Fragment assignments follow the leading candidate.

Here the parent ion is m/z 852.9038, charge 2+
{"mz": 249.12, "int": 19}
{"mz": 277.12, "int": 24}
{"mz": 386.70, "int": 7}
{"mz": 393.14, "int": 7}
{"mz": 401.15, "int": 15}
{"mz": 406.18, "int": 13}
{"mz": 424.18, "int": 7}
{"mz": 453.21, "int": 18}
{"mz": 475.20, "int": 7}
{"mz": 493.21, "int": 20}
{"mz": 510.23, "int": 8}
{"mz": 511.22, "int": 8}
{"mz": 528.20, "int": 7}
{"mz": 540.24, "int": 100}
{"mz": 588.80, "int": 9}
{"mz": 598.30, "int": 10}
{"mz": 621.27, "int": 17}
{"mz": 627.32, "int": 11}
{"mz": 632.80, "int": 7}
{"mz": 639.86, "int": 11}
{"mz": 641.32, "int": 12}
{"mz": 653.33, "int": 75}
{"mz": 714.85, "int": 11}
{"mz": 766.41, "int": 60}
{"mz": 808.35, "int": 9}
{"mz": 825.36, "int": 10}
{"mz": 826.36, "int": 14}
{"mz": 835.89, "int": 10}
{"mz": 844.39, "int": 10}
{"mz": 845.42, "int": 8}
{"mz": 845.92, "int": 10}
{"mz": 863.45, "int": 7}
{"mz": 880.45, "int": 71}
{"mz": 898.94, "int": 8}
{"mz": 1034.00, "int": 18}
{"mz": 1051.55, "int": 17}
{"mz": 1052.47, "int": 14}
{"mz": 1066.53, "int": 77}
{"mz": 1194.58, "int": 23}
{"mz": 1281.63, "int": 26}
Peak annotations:
y3: 453.21
y4: 540.24
y5: 653.33
y6: 766.41
y7: 880.45
y8: 1066.53
y9: 1194.58
y10: 1281.63
y10^2: 641.32
y11^2: 714.85
b2: 277.12
b3: 424.18
b4: 511.22
b6: 825.36
b8: 1052.47
y9-18^2: 588.80
y10-17^2: 632.80
b3-18: 406.18
b4-18: 493.21
b5-18: 621.27
a2: 249.12
p-17^2: 844.39
internal FFSQ: 510.23
Candidate: EFFSQWNLLSYDR (prob. 99%)
Monoisotopic mass: 1703.7944 Da | Error: -0.8 ppm | Cleavages seen: 9 of 12 | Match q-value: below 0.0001 | Observed mass: 1703.793 Da | Order not shown by the fragments: E1-F2, Y11-R13

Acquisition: The origin of the sample is Adineta vaga. The proteins underwent trypsin digestion. Mass spectrometer: timsTOF Pro.